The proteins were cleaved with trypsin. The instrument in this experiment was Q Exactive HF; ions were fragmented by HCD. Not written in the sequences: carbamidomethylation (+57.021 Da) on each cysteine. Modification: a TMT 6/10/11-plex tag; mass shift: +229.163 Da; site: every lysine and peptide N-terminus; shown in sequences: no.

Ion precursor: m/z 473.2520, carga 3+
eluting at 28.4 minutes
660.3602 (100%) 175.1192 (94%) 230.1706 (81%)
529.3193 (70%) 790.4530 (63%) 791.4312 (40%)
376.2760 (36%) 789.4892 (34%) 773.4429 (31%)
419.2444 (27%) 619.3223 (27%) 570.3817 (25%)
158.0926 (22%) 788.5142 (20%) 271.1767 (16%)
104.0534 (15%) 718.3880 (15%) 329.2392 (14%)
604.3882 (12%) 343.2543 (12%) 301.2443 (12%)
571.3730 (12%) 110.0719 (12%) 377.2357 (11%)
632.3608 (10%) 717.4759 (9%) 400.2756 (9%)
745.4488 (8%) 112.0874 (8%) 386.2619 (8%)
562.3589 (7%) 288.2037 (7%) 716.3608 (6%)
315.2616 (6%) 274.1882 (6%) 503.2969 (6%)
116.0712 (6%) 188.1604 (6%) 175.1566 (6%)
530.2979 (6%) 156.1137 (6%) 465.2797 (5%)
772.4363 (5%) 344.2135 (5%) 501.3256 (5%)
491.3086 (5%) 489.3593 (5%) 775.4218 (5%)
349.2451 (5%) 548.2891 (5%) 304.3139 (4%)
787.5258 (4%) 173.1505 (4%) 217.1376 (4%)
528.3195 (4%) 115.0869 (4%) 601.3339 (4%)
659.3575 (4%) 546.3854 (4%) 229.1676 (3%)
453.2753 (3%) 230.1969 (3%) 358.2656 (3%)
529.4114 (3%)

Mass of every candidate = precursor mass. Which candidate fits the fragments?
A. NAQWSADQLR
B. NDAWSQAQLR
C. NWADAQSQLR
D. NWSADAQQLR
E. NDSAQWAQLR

C; NWADAQSQLR.

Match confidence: 99%
Labelled peaks:
* 175.1192 = y1
* 288.2037 = y2
* 503.2969 = y4
* 344.2135 = b1
* 530.2979 = b2
* 601.3339 = b3
* 716.3608 = b4
* 158.0926 = y1-NH3
* 271.1767 = y2-NH3
* 112.0874 = Imm-R-NH3
* 230.1706 = intact tag